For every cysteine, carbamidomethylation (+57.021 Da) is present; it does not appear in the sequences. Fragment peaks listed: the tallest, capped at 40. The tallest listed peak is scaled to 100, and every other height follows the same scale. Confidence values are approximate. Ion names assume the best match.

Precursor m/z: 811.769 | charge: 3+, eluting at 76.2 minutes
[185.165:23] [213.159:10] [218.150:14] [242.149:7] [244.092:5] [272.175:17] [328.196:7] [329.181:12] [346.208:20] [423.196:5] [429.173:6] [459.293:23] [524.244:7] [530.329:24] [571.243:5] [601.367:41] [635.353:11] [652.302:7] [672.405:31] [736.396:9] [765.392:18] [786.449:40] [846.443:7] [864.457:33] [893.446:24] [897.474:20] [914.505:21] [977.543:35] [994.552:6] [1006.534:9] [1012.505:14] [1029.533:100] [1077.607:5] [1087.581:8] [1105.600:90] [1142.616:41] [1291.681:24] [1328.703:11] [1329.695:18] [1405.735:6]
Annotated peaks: {"185.165": "a2", "213.159": "b2", "218.150": "y2", "242.149": "QL internal", "244.092": "DQ internal", "328.196": "y7-NH3 2+", "329.181": "y3-NH3", "346.208": "y3", "423.196": "LN(+0.98)GH internal", "429.173": "DQNA internal", "459.293": "y4", "530.329": "y5", "601.367": "y6", "635.353": "b6", "672.405": "y7", "736.396": "b7", "786.449": "y8", "846.443": "b8-H2O", "864.457": "b8", "897.474": "y9-NH3", "914.505": "y9", "977.543": "b9", "1012.505": "y10-NH3", "1029.533": "y10", "1077.607": "a10", "1087.581": "b10-H2O", "1105.600": "b10", "1142.616": "y11", "1291.681": "b11", "1328.703": "y12", "1329.695": "y12 isotope"}
Shortlist:
- VLN(+0.98)GHLTQLQWIDQNAAALQAK	90%
Elemental formula: C108H173N31O33
Calculated monoisotopic mass: 2432.2812 Da
Cleavages seen: 16 of 21
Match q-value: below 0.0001
Taxon: Sordaria macrospora

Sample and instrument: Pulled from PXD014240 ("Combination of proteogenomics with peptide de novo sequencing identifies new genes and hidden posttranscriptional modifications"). Source species: Sordaria macrospora. Recorded for this sample: strain: R19027 (wild type); genotype: wild type; genome: PRJNA391581; material: mycelium; time: 7 days; medium: BMM liquid medium; method: trypsin digestion, pH 8. The proteins were cleaved with trypsin.